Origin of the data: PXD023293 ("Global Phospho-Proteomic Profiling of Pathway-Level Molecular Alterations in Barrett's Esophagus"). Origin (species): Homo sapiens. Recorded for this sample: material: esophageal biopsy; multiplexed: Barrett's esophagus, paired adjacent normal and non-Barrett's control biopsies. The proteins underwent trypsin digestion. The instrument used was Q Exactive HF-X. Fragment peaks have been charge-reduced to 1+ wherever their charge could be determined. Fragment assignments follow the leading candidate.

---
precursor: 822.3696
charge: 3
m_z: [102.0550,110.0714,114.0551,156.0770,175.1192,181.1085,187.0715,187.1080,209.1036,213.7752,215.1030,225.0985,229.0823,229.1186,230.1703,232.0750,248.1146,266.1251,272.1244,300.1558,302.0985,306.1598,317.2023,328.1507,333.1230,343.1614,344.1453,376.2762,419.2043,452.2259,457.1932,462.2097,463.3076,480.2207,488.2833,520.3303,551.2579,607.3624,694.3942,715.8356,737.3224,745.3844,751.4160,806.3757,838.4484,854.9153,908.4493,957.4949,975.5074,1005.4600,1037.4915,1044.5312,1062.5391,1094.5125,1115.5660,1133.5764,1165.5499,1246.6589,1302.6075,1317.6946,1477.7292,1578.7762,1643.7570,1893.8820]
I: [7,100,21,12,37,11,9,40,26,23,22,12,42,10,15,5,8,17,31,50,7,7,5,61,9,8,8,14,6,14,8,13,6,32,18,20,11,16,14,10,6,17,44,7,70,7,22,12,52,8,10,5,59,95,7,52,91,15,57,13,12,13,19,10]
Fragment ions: y1 (376.2762); y2 (463.3076); y3 (520.3303); y4 (607.3624); y5 (694.3942); y6 (751.4160); y7 (838.4484); y8 (975.5074); y9 (1062.5391); y10 (1133.5764); y11 (1246.6589); y12 (1317.6946); y13 (1477.7292); y14 (1578.7762); y17 (1893.8820); b1 (114.0551); b2 (229.0823); b3 (328.1507); b4 (457.1932); y8-H2O (957.4949); y9-H2O (1044.5312); y10-H2O (1115.5660); a3 (300.1558); internal-GE (187.0715); internal-DV-CO (187.1080); internal-DV (215.1030); internal-SH (225.0985); internal-VE (229.1186); internal-C[Carbamidomethyl]A (232.0750); internal-EDG (302.0985); internal-TC[Carbamidomethyl]A (333.1230); internal-DVE (344.1453); imm E (102.0550); imm H (110.0714); intact tag (230.1703)
Ranking:
#1 [Acetyl]-ADVEDGEETC[Carbamidomethyl]ALASHSGSSGSK[TMT6plex] [almost certain]
Elemental formula: C95[13C]4H158N27[15N]O43S
Calculated mass: 2464.0863 Da
Explained intensity: 58%
Bond coverage: 19 of 21
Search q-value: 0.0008
Taxon: Homo sapiens
Stretches of unproven order: G6-E8